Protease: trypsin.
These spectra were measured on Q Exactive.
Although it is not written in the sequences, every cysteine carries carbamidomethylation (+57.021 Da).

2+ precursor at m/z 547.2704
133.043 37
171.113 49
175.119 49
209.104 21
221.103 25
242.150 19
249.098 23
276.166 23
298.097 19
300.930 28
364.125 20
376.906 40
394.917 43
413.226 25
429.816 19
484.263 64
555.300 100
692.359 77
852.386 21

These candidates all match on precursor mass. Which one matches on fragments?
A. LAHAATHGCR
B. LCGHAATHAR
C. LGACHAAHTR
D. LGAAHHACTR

The answer is C. Compare the matched b and y ions: 1 for A, 3 for B, 9 for C and 5 for D.

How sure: confident, 99%
Peak annotations: immonium C(cam) at 133.043, b2 at 171.113, y1 at 175.119, int. HA at 209.104, b3 at 242.150, y2 at 276.166, int. CH at 298.097, y3 at 413.226, y4 at 484.263, y5 at 555.300, y6 at 692.359, y7 at 852.386